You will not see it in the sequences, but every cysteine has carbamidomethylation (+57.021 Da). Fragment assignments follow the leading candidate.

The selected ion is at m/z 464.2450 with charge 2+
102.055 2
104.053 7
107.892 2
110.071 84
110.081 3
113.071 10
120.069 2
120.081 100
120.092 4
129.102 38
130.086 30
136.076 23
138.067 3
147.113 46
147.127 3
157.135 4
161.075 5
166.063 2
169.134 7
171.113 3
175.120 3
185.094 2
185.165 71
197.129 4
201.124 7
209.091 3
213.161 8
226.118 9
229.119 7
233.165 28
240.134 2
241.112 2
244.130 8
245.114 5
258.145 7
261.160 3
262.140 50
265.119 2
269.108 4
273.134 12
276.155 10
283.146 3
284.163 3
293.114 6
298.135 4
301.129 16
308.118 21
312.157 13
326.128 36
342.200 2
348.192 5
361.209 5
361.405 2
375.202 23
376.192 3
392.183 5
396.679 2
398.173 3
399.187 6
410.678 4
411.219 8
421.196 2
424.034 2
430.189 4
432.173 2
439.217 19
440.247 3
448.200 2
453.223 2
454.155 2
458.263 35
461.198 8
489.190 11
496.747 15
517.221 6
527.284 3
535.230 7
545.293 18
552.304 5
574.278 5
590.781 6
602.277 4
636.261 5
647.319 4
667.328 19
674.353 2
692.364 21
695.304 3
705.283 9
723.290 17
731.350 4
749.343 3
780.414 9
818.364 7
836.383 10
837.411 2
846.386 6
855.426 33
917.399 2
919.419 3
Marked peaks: 147.113: y1 +K | 276.155: y2 +E | 439.217: y3 +Y | 552.304: y4 +I | 667.328: y5 +D | 780.414: y6 +L | 261.160: b2 +FL | 129.102: y1-H2O | 130.086: y1-NH3 | 258.145: y2-H2O | 233.165: a2 | 348.192: a3 | 342.200: int LDI | 392.183: int DIY | 102.055: E immonium | 120.081: F immonium | 136.076: Y immonium
Top hit: FLDIYEK - 0.99
Mods: none; Calculated mass: 926.4749 Da; Matched intensity: 31%; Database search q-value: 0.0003

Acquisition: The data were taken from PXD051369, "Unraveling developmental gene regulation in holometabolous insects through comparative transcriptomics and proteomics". This one is from Bombyx mori. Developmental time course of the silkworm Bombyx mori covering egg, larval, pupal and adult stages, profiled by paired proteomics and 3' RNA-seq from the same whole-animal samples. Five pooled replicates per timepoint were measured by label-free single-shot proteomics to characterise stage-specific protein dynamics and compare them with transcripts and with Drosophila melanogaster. Experimental condition: material: whole animal; time: egg, freshly laid (white); stage: egg. The digestion used trypsin. The measurements used Orbitrap Exploris 480 as the mass spectrometer and HCD for fragmentation.